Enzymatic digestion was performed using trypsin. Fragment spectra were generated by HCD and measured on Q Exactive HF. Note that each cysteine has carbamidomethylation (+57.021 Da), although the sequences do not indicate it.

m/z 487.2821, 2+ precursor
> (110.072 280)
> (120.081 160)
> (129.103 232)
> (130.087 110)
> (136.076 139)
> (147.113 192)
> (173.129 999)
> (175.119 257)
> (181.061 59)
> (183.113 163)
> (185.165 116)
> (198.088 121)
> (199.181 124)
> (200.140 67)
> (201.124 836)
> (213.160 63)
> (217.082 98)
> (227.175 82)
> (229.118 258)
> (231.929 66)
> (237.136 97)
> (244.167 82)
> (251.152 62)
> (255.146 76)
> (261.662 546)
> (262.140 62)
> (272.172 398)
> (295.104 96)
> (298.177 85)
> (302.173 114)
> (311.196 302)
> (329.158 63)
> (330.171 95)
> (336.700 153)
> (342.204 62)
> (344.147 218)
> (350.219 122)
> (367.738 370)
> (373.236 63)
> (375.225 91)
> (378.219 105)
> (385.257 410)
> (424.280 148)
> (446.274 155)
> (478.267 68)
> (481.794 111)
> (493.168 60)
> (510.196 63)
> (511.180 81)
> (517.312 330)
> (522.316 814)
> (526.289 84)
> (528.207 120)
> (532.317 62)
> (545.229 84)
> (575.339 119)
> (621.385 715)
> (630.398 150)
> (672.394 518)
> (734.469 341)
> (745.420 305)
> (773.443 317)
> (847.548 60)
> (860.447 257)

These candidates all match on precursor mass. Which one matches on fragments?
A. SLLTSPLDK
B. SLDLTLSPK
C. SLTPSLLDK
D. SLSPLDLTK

C; SLTPSLLDK. Number of matched b and y ions: 5 for A, 4 for B, 9 for C and 3 for D.

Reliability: 99%
Fragment assignments:
129.10 y1-H2O
130.09 y1-NH3
147.11 y1
173.13 a2
183.11 b2-H2O
201.12 b2
262.14 y2
298.18 internal PSL
302.17 b3
336.70 y6++
342.20 internal LLD
375.23 y3
378.22 y7-H2O++
526.29 internal PSLLD
575.34 y5
672.39 y6
773.44 y7